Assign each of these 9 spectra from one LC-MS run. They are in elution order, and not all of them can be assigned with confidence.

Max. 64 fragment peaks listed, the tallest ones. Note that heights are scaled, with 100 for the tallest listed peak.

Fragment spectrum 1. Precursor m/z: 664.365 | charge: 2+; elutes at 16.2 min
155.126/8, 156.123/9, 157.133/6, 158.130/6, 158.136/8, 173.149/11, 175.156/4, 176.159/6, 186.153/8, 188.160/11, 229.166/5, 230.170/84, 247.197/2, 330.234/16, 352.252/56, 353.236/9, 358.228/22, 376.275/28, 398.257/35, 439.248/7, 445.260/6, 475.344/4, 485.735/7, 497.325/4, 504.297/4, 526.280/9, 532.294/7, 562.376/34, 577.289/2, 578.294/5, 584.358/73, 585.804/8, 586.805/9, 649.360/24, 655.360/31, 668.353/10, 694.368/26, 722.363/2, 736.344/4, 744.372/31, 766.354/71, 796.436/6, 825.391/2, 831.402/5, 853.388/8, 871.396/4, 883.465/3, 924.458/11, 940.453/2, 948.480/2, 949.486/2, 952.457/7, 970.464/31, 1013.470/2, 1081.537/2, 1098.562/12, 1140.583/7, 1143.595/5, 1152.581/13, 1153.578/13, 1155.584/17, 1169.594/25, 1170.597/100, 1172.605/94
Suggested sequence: [TMT6plex]-QSSPDSVK[TMT6plex] + a sodium ion in place of a proton (+21.982 Da) (site open)
How sure: good
Other possibilities: none
Annotated peaks:
155.126/8 [none], 156.123/9 [none], 157.133/6 [none], 158.130/6 [none], 158.136/8 [none], 173.149/11 [none], 175.156/4 [none], 176.159/6 [none], 186.153/8 [none], 188.160/11 [none], 229.166/5 [none], 230.170/84 [whole tag], 247.197/2 [none], 330.234/16 [a1], 352.252/56 [none], 353.236/9 [none], 358.228/22 [b1], 376.275/28 [y1], 398.257/35 [none], 439.248/7 [none], 445.260/6 [b2], 475.344/4 [y2], 485.735/7 [none], 497.325/4 [none], 504.297/4 [a3], 526.280/9 [none], 532.294/7 [b3], 562.376/34 [y3], 577.289/2 [none], 578.294/5 [none], 584.358/73 [none], 585.804/8 [none], 586.805/9 [none], 649.360/24 [none], 655.360/31 [p-H2O 2+], 668.353/10 [none], 694.368/26 [none], 722.363/2 [none], 736.344/4 [none], 744.372/31 [none], 766.354/71 [b5], 796.436/6 [y5], 825.391/2 [a6], 831.402/5 [none], 853.388/8 [b6], 871.396/4 [none], 883.465/3 [y6], 924.458/11 [a7], 940.453/2 [none], 948.480/2 [none], 949.486/2 [none], 952.457/7 [b7], 970.464/31 [none], 1013.470/2 [none], 1081.537/2 [none], 1098.562/12 [none], 1140.583/7 [none], 1143.595/5 [none], 1152.581/13 [none], 1153.578/13 [none], 1155.584/17 [none], 1169.594/25 [none], 1170.597/100 [none], 1172.605/94 [none]

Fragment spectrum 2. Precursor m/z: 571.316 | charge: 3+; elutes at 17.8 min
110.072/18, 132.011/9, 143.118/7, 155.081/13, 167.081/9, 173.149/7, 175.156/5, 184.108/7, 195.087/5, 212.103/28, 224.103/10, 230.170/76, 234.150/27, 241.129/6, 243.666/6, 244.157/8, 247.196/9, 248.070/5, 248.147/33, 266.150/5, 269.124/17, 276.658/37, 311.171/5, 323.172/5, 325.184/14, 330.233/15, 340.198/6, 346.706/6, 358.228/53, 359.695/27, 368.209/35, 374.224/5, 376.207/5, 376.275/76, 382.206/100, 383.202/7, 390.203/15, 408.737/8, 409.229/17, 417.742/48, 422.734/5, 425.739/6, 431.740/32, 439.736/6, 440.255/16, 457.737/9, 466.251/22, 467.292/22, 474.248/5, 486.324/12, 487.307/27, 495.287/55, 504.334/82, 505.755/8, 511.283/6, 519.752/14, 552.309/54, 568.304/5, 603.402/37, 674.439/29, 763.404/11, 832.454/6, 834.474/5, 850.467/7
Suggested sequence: unassigned

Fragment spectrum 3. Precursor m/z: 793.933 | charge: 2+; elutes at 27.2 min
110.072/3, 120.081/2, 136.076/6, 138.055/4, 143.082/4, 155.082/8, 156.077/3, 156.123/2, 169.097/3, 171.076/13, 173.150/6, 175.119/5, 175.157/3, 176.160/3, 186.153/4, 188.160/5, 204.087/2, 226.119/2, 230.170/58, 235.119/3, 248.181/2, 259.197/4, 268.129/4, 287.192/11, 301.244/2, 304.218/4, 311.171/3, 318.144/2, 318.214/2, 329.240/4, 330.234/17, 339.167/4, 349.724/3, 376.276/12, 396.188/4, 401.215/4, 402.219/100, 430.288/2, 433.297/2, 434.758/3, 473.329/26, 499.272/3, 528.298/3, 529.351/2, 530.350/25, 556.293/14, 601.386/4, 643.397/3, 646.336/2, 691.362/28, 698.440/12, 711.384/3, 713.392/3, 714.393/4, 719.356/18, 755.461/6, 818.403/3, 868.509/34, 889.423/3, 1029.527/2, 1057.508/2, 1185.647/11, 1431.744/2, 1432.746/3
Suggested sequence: [TMT6plex]-GDPGYP[Oxidation]GPAGPK[TMT6plex]
How sure: good
Other possibilities: none
Calculated monoisotopic mass: 1585.8506 Da | Intensity explained: 79%
Annotated peaks:
110.072/3 [none], 120.081/2 [none], 136.076/6 [imm. Y], 138.055/4 [none], 143.082/4 [P[Oxidation]G-CO internal], 155.082/8 [PG internal], 156.077/3 [none], 156.123/2 [none], 169.097/3 [PA internal], 171.076/13 [P[Oxidation]G internal], 173.150/6 [none], 175.119/5 [none], 175.157/3 [none], 176.160/3 [none], 186.153/4 [none], 188.160/5 [none], 204.087/2 [none], 226.119/2 [GPA internal], 230.170/58 [whole tag], 235.119/3 [none], 248.181/2 [none], 259.197/4 [a1], 268.129/4 [P[Oxidation]GP internal], 287.192/11 [b1], 301.244/2 [none], 304.218/4 [none], 311.171/3 [none], 318.144/2 [PGY internal], 318.214/2 [none], 329.240/4 [none], 330.234/17 [none], 339.167/4 [P[Oxidation]GPA internal], 349.724/3 [none], 376.276/12 [y1], 396.188/4 [P[Oxidation]GPAG internal], 401.215/4 [none], 402.219/100 [b2], 430.288/2 [none], 433.297/2 [none], 434.758/3 [y7 2+], 473.329/26 [y2], 499.272/3 [b3], 528.298/3 [a4], 529.351/2 [none], 530.350/25 [y3], 556.293/14 [b4], 601.386/4 [y4], 643.397/3 [none], 646.336/2 [none], 691.362/28 [a5], 698.440/12 [y5], 711.384/3 [none], 713.392/3 [none], 714.393/4 [none], 719.356/18 [b5], 755.461/6 [y6], 818.403/3 [none], 868.509/34 [y7], 889.423/3 [b7], 1029.527/2 [a9], 1057.508/2 [b9], 1185.647/11 [y10], 1431.744/2 [none], 1432.746/3 [none]

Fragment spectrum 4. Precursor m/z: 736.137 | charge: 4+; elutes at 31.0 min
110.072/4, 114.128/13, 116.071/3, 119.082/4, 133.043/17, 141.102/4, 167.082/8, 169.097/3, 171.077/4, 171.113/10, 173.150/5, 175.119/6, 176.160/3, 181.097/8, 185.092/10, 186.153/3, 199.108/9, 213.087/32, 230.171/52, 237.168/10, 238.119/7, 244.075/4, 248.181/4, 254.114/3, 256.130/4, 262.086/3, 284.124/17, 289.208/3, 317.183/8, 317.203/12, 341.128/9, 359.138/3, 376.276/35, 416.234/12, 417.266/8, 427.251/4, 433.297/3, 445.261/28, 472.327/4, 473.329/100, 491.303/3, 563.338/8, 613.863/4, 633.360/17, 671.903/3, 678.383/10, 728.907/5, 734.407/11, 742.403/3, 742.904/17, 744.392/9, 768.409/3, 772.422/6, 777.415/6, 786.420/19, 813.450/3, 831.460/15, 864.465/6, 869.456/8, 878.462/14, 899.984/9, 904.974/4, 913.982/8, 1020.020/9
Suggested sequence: [TMT6plex]-SQPPEK[TMT6plex]TEESPSAPDAPTC[Carbamidomethyl]PK[TMT6plex] at M+1
How sure: firm
Other possibilities: none
Calculated monoisotopic mass: 2939.5155 Da | Intensity explained: 85%
Annotated peaks:
110.072/4 [none], 114.128/13 [none], 116.071/3 [none], 119.082/4 [none], 133.043/17 [imm. C(cam)], 141.102/4 [AP-CO internal], 167.082/8 [SP-H2O internal], 169.097/3 [AP internal], 171.077/4 [none], 171.113/10 [PT-CO internal], 173.150/5 [none], 175.119/6 [none], 176.160/3 [none], 181.097/8 [PT-H2O internal], 185.092/10 [SP internal], 186.153/3 [none], 199.108/9 [PT internal], 213.087/32 [PD internal], 230.171/52 [whole tag], 237.168/10 [y2 2+], 238.119/7 [PSA-H2O internal], 244.075/4 [TC[Carbamidomethyl]-H2O internal], 248.181/4 [none], 254.114/3 [none], 256.130/4 [PSA internal], 262.086/3 [TC[Carbamidomethyl] internal], 284.124/17 [APD internal], 289.208/3 [a1], 317.183/8 [y3 2+], 317.203/12 [b1], 341.128/9 [PTC[Carbamidomethyl]-H2O internal], 359.138/3 [PTC[Carbamidomethyl] internal], 376.276/35 [y1], 416.234/12 [y5 2+], 417.266/8 [a2], 427.251/4 [b2-H2O], 433.297/3 [none], 445.261/28 [b2], 472.327/4 [none], 473.329/100 [y2], 491.303/3 [none], 563.338/8 [b6 2+], 613.863/4 [b7 2+], 633.360/17 [y3], 671.903/3 [none], 678.383/10 [b8 2+], 728.907/5 [none], 734.407/11 [y4], 742.403/3 [none], 742.904/17 [b9 2+], 744.392/9 [none], 768.409/3 [b5], 772.422/6 [none], 777.415/6 [b10-H2O 2+], 786.420/19 [b10 2+], 813.450/3 [y5-H2O], 831.460/15 [y5], 864.465/6 [none], 869.456/8 [b12-H2O 2+], 878.462/14 [b12 2+], 899.984/9 [none], 904.974/4 [b13-H2O 2+], 913.982/8 [b13 2+], 1020.020/9 [b15 2+]

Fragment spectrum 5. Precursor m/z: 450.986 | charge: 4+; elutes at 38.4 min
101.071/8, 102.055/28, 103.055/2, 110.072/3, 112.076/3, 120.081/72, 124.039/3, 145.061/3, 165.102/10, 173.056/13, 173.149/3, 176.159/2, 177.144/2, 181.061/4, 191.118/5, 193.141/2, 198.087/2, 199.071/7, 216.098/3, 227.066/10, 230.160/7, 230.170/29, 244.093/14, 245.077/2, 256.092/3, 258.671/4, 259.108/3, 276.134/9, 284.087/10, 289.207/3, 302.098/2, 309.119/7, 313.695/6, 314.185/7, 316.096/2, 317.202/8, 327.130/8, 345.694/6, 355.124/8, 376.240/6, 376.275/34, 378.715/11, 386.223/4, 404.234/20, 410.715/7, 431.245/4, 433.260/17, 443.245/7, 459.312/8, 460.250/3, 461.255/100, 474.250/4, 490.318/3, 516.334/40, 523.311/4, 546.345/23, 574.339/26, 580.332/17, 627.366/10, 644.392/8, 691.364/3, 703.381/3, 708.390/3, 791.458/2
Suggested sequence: [TMT6plex]-SSGIEN[Deamidated]GAFQGM[Oxidation]K[TMT6plex]
How sure: good
Other possibilities: none
Calculated monoisotopic mass: 1799.9129 Da | Intensity explained: 78%
Annotated peaks:
101.071/8 [imm. Q], 102.055/28 [imm. E], 103.055/2 [none], 110.072/3 [none], 112.076/3 [none], 120.081/72 [imm. F], 124.039/3 [none], 145.061/3 [SG internal], 165.102/10 [none], 173.056/13 [N[Deamidated]G internal], 173.149/3 [none], 176.159/2 [none], 177.144/2 [none], 181.061/4 [none], 191.118/5 [none], 193.141/2 [none], 198.087/2 [none], 199.071/7 [none], 216.098/3 [none], 227.066/10 [EN[Deamidated]-H2O internal], 230.160/7 [none], 230.170/29 [whole tag], 244.093/14 [N[Deamidated]GA internal], 245.077/2 [EN[Deamidated] internal], 256.092/3 [none], 258.671/4 [none], 259.108/3 [none], 276.134/9 [FQ internal], 284.087/10 [EN[Deamidated]G-H2O internal], 289.207/3 [a1], 302.098/2 [EN[Deamidated]G internal], 309.119/7 [none], 313.695/6 [none], 314.185/7 [none], 316.096/2 [none], 317.202/8 [b1], 327.130/8 [none], 345.694/6 [none], 355.124/8 [none], 376.240/6 [a2], 376.275/34 [y1], 378.715/11 [none], 386.223/4 [b2-H2O], 404.234/20 [b2], 410.715/7 [none], 431.245/4 [none], 433.260/17 [a3], 443.245/7 [b3-H2O], 459.312/8 [y2-CH4SO], 460.250/3 [none], 461.255/100 [b3], 474.250/4 [none], 490.318/3 [none], 516.334/40 [y3-CH4SO], 523.311/4 [y2], 546.345/23 [a4], 574.339/26 [b4], 580.332/17 [y3], 627.366/10 [none], 644.392/8 [y4-CH4SO], 691.364/3 [y4-NH3], 703.381/3 [b5], 708.390/3 [y4], 791.458/2 [y5-CH4SO]

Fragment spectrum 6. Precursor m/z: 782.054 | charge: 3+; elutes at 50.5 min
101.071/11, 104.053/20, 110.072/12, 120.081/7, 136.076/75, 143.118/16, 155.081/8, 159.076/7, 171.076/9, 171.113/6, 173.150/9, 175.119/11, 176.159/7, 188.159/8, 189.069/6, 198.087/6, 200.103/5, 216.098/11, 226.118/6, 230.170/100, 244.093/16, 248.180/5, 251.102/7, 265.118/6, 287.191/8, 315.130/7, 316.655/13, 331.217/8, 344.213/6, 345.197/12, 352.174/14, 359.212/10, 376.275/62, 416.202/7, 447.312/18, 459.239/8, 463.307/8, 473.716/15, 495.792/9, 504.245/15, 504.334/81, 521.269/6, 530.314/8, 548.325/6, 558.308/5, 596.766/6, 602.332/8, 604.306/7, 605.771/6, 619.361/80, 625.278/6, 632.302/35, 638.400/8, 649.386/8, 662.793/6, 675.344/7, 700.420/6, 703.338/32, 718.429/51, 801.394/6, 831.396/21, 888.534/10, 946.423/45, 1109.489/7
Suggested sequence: [TMT6plex]-GGC[Carbamidomethyl]QAQDYTGGMGIVN[Deamidated]GAK[TMT6plex] at M+1
How sure: good
Other possibilities: none
Calculated monoisotopic mass: 2342.1401 Da | Intensity explained: 74%
Annotated peaks:
101.071/11 [imm. Q], 104.053/20 [imm. M], 110.072/12 [none], 120.081/7 [none], 136.076/75 [imm. Y], 143.118/16 [GI-CO internal], 155.081/8 [none], 159.076/7 [TG internal], 171.076/9 [none], 171.113/6 [GI internal], 173.150/9 [none], 175.119/11 [none], 176.159/7 [none], 188.159/8 [none], 189.069/6 [GM internal], 198.087/6 [TGG-H2O internal], 200.103/5 [QA internal], 216.098/11 [TGG internal], 226.118/6 [none], 230.170/100 [whole tag], 244.093/16 [QD internal], 248.180/5 [none], 251.102/7 [none], 265.118/6 [YT internal], 287.191/8 [b1], 315.130/7 [AQD internal], 316.655/13 [none], 331.217/8 [none], 344.213/6 [b2], 345.197/12 [none], 352.174/14 [none], 359.212/10 [none], 376.275/62 [y1], 416.202/7 [none], 447.312/18 [y2], 459.239/8 [none], 463.307/8 [none], 473.716/15 [none], 495.792/9 [none], 504.245/15 [b3], 504.334/81 [y3], 521.269/6 [none], 530.314/8 [none], 548.325/6 [none], 558.308/5 [none], 596.766/6 [none], 602.332/8 [y4-NH3], 604.306/7 [a4], 605.771/6 [none], 619.361/80 [y4], 625.278/6 [none], 632.302/35 [b4], 638.400/8 [none], 649.386/8 [none], 662.793/6 [none], 675.344/7 [a5], 700.420/6 [none], 703.338/32 [b5], 718.429/51 [y5], 801.394/6 [none], 831.396/21 [b6], 888.534/10 [y7], 946.423/45 [b7], 1109.489/7 [b8]

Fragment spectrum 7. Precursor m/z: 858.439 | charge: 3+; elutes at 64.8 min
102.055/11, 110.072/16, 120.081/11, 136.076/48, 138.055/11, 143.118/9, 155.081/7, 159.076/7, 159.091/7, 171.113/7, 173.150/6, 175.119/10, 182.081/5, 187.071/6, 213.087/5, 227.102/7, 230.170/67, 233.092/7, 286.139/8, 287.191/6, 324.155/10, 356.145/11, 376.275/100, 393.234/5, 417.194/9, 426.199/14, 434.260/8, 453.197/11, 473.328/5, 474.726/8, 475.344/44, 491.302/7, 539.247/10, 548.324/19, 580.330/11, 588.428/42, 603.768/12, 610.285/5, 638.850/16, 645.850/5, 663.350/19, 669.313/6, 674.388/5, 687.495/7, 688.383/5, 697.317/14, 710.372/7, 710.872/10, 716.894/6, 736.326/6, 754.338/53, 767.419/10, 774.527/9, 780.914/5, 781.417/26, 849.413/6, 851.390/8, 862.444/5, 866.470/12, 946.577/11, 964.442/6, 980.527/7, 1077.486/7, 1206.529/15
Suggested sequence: [TMT6plex]-YC[Carbamidomethyl]GSGPPEEVYSAGDSVLVK[TMT6plex] at M+1
How sure: firm
Other possibilities: none
Calculated monoisotopic mass: 2571.2933 Da | Intensity explained: 58%
Annotated peaks:
102.055/11 [imm. E], 110.072/16 [none], 120.081/11 [none], 136.076/48 [imm. Y], 138.055/11 [none], 143.118/9 [none], 155.081/7 [GP internal], 159.076/7 [SA internal], 159.091/7 [none], 171.113/7 [none], 173.150/6 [none], 175.119/10 [none], 182.081/5 [none], 187.071/6 [none], 213.087/5 [none], 227.102/7 [PE internal], 230.170/67 [whole tag], 233.092/7 [none], 286.139/8 [none], 287.191/6 [none], 324.155/10 [PPE internal], 356.145/11 [PEE internal], 376.275/100 [y1], 393.234/5 [b1], 417.194/9 [none], 426.199/14 [none], 434.260/8 [none], 453.197/11 [PPEE internal], 473.328/5 [none], 474.726/8 [none], 475.344/44 [y2], 491.302/7 [none], 539.247/10 [none], 548.324/19 [none], 580.330/11 [none], 588.428/42 [y3], 603.768/12 [none], 610.285/5 [b3], 638.850/16 [none], 645.850/5 [none], 663.350/19 [none], 669.313/6 [none], 674.388/5 [none], 687.495/7 [y4], 688.383/5 [none], 697.317/14 [b4], 710.372/7 [none], 710.872/10 [none], 716.894/6 [none], 736.326/6 [b5-H2O], 754.338/53 [b5], 767.419/10 [none], 774.527/9 [y5], 780.914/5 [none], 781.417/26 [none], 849.413/6 [none], 851.390/8 [b6], 862.444/5 [none], 866.470/12 [none], 946.577/11 [y7], 964.442/6 [none], 980.527/7 [none], 1077.486/7 [b8], 1206.529/15 [b9]

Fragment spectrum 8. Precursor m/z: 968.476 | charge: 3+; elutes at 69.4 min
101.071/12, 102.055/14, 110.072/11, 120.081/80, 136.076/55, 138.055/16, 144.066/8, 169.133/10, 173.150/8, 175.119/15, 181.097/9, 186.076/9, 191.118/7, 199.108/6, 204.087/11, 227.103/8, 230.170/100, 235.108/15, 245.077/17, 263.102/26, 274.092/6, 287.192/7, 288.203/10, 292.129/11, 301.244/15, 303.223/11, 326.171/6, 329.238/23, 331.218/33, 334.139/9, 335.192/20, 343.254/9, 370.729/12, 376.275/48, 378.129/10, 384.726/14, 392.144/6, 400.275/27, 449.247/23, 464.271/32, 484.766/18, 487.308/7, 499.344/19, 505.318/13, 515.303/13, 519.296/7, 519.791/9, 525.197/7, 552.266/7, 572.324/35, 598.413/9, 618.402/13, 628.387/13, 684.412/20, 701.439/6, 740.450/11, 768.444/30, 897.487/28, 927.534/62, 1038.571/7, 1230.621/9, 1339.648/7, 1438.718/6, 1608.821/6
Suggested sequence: [TMT6plex]-TPSGPVEAFDFDEYQPEM[Oxidation]LEK[TMT6plex]
How sure: fair
Other possibilities: [TMT6plex]-TPSGPVEAFDFDEYQP[Oxidation]EMLEK[TMT6plex] (speculative)
Annotated peaks (first sequence):
101.071/12 [imm. Q], 102.055/14 [imm. E], 110.072/11 [none], 120.081/80 [imm. F], 136.076/55 [imm. Y], 138.055/16 [none], 144.066/8 [none], 169.133/10 [none], 173.150/8 [none], 175.119/15 [none], 181.097/9 [none], 186.076/9 [none], 191.118/7 [none], 199.108/6 [none], 204.087/11 [none], 227.103/8 [none], 230.170/100 [whole tag], 235.108/15 [none], 245.077/17 [none], 263.102/26 [none], 274.092/6 [none], 287.192/7 [none], 288.203/10 [none], 292.129/11 [none], 301.244/15 [none], 303.223/11 [a1], 326.171/6 [PVE internal], 329.238/23 [none], 331.218/33 [b1], 334.139/9 [AFD internal], 335.192/20 [none], 343.254/9 [none], 370.729/12 [none], 376.275/48 [y1], 378.129/10 [DFD internal], 384.726/14 [none], 392.144/6 [FDE internal], 400.275/27 [a2], 449.247/23 [none], 464.271/32 [none], 484.766/18 [none], 487.308/7 [a3], 499.344/19 [none], 505.318/13 [y2], 515.303/13 [b3], 519.296/7 [none], 519.791/9 [none], 525.197/7 [FDFD internal], 552.266/7 [none], 572.324/35 [b4], 598.413/9 [none], 618.402/13 [y3], 628.387/13 [none], 684.412/20 [none], 701.439/6 [y4-CH4SO], 740.450/11 [a6], 768.444/30 [b6], 897.487/28 [b7], 927.534/62 [y6-CH4SO], 1038.571/7 [none], 1230.621/9 [b10], 1339.648/7 [none], 1438.718/6 [none], 1608.821/6 [none]

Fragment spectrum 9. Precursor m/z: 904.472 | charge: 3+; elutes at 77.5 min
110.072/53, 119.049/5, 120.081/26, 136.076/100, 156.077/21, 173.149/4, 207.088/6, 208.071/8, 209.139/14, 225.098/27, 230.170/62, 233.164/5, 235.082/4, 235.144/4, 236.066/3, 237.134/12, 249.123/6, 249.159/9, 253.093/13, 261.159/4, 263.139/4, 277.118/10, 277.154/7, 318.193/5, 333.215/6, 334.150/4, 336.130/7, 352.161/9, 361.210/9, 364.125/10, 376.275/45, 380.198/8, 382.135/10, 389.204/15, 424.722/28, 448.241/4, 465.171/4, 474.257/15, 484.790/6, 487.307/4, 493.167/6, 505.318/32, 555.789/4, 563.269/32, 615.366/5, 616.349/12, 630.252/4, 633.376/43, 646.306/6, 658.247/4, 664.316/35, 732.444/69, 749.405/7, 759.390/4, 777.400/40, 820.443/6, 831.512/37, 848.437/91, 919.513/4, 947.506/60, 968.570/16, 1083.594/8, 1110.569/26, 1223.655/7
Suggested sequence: [TMT6plex]-MSDTLAVYIFEEN[Deamidated]HVVQEK[TMT6plex]
How sure: firm
Other possibilities: none
Calculated monoisotopic mass: 2710.3930 Da | Intensity explained: 86%
Annotated peaks:
110.072/53 [imm. H], 119.049/5 [none], 120.081/26 [imm. F], 136.076/100 [imm. Y], 156.077/21 [none], 173.149/4 [none], 207.088/6 [none], 208.071/8 [none], 209.139/14 [HV-CO internal], 225.098/27 [N[Deamidated]H-CO internal], 230.170/62 [whole tag], 233.164/5 [IF-CO internal], 235.082/4 [none], 235.144/4 [VY-CO internal], 236.066/3 [none], 237.134/12 [HV internal], 249.123/6 [FE-CO internal], 249.159/9 [YI-CO internal], 253.093/13 [N[Deamidated]H internal], 261.159/4 [IF internal], 263.139/4 [VY internal], 277.118/10 [FE internal], 277.154/7 [YI internal], 318.193/5 [none], 333.215/6 [a1], 334.150/4 [none], 336.130/7 [none], 352.161/9 [N[Deamidated]HV internal], 361.210/9 [b1], 364.125/10 [EN[Deamidated]H-H2O internal], 376.275/45 [y1], 380.198/8 [none], 382.135/10 [EN[Deamidated]H internal], 389.204/15 [none], 424.722/28 [none], 448.241/4 [b2], 465.171/4 [none], 474.257/15 [none], 484.790/6 [y6 2+], 487.307/4 [y2-H2O], 493.167/6 [none], 505.318/32 [y2], 555.789/4 [none], 563.269/32 [b3], 615.366/5 [y3-H2O], 616.349/12 [y3-NH3], 630.252/4 [none], 633.376/43 [y3], 646.306/6 [b4-H2O], 658.247/4 [none], 664.316/35 [b4], 732.444/69 [y4], 749.405/7 [a5], 759.390/4 [b5-H2O], 777.400/40 [b5], 820.443/6 [a6], 831.512/37 [y5], 848.437/91 [b6], 919.513/4 [a7], 947.506/60 [b7], 968.570/16 [y6], 1083.594/8 [y7], 1110.569/26 [b8], 1223.655/7 [b9]

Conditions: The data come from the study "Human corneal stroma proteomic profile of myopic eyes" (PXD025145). Taxonomy: Homo sapiens. Experimental condition: run type: fraction series; material: corneal stroma tissue (surgical lenticule); clinical group: myopia; tmt channels: low myopia (3 pools) and high myopia (3 pools); fraction: fraction 5. Digestion of the proteins employed trypsin. The measurements used Q Exactive as the mass spectrometer and HCD for fragmentation.